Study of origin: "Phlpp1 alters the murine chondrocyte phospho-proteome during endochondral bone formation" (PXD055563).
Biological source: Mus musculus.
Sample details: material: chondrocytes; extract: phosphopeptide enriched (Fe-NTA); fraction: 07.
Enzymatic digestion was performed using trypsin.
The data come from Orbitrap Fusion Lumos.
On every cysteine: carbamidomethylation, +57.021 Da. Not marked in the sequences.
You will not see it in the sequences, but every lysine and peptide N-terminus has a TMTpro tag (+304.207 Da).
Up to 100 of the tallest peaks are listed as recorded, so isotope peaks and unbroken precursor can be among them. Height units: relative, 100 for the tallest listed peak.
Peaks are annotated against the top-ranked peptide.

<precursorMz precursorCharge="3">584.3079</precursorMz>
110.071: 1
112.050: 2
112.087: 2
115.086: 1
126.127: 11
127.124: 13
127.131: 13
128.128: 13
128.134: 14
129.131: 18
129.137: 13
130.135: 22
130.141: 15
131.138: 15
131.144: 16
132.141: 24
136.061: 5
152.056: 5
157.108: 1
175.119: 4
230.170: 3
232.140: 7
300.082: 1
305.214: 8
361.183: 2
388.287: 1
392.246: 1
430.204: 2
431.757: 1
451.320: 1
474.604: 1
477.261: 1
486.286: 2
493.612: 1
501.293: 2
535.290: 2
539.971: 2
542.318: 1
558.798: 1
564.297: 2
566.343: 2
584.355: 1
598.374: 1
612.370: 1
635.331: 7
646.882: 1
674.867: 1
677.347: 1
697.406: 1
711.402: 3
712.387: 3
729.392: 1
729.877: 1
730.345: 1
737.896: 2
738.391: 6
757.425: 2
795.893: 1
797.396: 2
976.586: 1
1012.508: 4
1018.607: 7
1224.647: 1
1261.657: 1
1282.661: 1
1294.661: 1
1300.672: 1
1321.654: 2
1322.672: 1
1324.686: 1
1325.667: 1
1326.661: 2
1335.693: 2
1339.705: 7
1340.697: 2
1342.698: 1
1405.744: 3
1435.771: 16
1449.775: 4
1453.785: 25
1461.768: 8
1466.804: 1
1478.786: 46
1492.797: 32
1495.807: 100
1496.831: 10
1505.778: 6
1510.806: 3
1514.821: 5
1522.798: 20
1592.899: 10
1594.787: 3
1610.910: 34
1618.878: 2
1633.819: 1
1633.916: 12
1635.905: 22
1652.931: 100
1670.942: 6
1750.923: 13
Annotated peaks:
175.119: y1 +R
232.140: y2 +G
361.183: y3 +E
558.798: y6^2 +RKS(+79.97)
392.246: b1 +S
635.331: b3 +QD
612.370: b5^2 +RK
157.108: y1-H2O
430.204: y4-H3PO4
431.757: y5-H3PO4^2
1018.607: y6-H3PO4
646.882: b6-H3PO4^2
711.402: b7-H3PO4^2
112.087: imm R-NH3
305.214: tag ion
126.127: reporter
127.124: reporter
127.131: reporter
128.128: reporter
128.134: reporter
129.131: reporter
129.137: reporter
130.135: reporter
130.141: reporter
131.138: reporter
131.144: reporter
132.141: reporter
Suggested sequence: SQDRKS(+79.97)EGR
Estimated confidence: probable, 90%
Other contenders: none in contention
Modified residues: phosphorylation on S6
Error: -0.1 ppm
Share of listed intensity explained: 29%
Bond coverage: 6 of 8
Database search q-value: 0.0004
From protein: Scaffold attachment factor B2 (Safb2, Q80YR5)
Residues: 640-648